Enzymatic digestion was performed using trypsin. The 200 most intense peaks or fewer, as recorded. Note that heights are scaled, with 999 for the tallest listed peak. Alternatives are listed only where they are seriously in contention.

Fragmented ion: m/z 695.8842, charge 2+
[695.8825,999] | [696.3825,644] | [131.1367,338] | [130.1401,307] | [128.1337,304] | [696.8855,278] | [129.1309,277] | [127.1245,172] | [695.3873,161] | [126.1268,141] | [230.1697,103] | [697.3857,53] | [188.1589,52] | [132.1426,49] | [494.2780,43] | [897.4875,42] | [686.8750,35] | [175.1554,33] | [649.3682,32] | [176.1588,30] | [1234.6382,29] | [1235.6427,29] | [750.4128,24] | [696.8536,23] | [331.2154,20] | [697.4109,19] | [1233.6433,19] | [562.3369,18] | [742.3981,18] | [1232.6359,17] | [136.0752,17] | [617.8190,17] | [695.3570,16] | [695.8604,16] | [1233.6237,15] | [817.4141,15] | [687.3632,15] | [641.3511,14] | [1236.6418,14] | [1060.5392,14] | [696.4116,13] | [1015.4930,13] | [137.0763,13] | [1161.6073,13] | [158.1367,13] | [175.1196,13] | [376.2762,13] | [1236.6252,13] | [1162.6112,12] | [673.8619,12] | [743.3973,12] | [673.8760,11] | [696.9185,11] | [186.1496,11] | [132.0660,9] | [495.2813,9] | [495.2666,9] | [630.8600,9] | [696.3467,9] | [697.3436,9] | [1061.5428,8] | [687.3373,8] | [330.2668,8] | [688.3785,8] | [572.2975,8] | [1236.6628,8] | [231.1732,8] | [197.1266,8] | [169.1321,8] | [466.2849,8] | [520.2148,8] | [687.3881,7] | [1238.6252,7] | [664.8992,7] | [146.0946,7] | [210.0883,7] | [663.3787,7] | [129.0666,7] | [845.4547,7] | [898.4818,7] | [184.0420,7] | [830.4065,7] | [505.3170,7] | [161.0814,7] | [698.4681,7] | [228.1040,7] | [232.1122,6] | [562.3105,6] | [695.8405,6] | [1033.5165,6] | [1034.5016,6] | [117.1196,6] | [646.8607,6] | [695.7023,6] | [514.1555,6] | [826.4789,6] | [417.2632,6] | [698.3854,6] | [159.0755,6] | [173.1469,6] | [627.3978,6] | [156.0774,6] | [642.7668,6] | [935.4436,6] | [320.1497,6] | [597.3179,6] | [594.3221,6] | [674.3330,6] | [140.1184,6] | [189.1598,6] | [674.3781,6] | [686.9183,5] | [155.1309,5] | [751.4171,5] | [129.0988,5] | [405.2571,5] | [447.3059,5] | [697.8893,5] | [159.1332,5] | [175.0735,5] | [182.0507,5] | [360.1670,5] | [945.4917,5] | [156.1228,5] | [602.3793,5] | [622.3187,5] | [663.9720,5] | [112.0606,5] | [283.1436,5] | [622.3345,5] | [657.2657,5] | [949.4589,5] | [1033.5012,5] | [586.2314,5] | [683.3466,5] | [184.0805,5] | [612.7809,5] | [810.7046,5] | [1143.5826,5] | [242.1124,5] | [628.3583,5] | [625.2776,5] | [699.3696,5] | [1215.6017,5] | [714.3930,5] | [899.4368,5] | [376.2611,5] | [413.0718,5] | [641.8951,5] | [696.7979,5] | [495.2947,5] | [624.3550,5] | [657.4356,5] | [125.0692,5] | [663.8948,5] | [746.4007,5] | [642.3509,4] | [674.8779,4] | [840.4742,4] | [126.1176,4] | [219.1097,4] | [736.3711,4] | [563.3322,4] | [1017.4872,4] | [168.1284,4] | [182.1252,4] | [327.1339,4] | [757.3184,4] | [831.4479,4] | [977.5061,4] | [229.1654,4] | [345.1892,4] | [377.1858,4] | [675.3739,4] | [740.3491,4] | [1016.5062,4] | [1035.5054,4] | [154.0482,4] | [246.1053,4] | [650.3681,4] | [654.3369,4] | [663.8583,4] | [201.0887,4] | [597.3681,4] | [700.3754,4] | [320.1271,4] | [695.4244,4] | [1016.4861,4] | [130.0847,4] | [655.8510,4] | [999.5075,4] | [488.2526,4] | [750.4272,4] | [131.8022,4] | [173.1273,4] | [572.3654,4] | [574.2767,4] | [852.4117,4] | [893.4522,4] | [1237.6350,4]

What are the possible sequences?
{"(tmt)-TYFTSGEK(tmt)": "99%"}

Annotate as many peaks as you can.
376.2762	y1 +K(tmt)
505.3170	y2 +E
562.3369	y3 +G
649.3682	y4 +S
750.4128	y5 +T
897.4875	y6 +F
1060.5392	y7 +Y
331.2154	b1 +(tmt)-T
494.2780	b2 +Y
641.3511	b3 +F
742.3981	b4 +T
1015.4930	b7 +SGE
466.2849	a2
686.8750	parent-H2O++
687.3632	parent-NH3++
695.8825	parent++
246.1053	int TSG
136.0752	imm Y
230.1697	tag ion
126.1176	reporter ion
126.1268	reporter ion
127.1245	reporter ion
128.1337	reporter ion
129.1309	reporter ion
130.1401	reporter ion
131.1367	reporter ion
231.1732	tag ion 13C
495.2813	b2 13C
642.3509	b3 13C
650.3681	y4 13C
696.3825	parent++ 13C
743.3973	b4 13C
751.4171	y5 13C
1061.5428	y7 13C

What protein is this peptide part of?
Obg-like ATPase 1 (HaLaN_05668, A0A699YRK9, Haematococcus lacustris), residues 84 to 91.

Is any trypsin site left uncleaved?
None.

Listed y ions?
y1, y2, y3, y4, y5, y6 and y7.

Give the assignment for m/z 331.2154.
It is b1 at m/z 331.2154: the first residue (T), charge 1+.